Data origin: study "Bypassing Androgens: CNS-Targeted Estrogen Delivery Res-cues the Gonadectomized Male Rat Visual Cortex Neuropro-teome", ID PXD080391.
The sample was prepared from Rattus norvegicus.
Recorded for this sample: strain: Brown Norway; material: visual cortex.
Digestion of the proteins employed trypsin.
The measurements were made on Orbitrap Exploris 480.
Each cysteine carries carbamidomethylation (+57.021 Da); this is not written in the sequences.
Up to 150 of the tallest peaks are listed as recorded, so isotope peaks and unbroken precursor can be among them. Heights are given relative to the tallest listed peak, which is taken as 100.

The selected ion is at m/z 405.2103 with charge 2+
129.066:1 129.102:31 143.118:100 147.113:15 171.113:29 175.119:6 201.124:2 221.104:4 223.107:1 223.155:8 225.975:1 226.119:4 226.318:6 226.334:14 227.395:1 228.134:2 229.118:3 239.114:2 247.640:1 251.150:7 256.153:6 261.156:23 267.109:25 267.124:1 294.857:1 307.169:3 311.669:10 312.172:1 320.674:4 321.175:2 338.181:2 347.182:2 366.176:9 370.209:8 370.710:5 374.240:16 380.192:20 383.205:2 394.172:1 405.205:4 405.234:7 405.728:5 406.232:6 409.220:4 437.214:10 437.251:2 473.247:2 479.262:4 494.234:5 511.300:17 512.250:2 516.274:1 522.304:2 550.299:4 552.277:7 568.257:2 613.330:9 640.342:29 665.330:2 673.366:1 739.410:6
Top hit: KDSAFGGK
P(correct): 0.65
Lower-ranked matches: anything else (prob. 0.35)
Measured neutral mass: 808.406 Da
Labelled peaks: 129.102 y1-18, 261.156 y3, 147.113 y1, 226.119 b2-18, 479.262 y5
Likely interfering peptide: AVEHINK [z=2] - 171.113 b2, 374.240 y3, 437.214 b4, 511.300 y4, 550.299 b5, 640.342 y5, 739.410 y6